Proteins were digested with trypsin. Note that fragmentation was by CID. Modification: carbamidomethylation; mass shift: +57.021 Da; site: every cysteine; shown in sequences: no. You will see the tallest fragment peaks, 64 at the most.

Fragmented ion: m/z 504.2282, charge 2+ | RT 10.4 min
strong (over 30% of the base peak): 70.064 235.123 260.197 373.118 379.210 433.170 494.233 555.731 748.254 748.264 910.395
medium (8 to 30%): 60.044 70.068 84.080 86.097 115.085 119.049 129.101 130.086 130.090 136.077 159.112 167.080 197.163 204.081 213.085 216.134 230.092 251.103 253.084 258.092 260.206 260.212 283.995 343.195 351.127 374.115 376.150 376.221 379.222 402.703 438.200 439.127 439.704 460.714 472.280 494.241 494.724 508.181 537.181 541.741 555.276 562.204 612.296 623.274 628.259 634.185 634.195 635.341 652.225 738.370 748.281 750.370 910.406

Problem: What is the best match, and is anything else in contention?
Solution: PCDYPDIK 0.98

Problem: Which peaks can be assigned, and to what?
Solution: 70.06 is Imm-P; 260.20 is y2; 910.40 is y7; 373.12 is b3; 748.26 is b6; 136.08 is Imm-Y; 635.34 is y5; 750.37 is y6; 130.09 is y1-NH3; 472.28 is y4; 376.15 is DYP internal; 86.10 is Imm-L/I; 258.09 is b2; 439.13 is CDY internal; 84.08 is Imm-K-NH3

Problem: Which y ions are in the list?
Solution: y2, y4, y5, y6 and y7.

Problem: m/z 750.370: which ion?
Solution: m/z 750.370, ion y6, the last 6 residues (DYPDIK), charge 1+.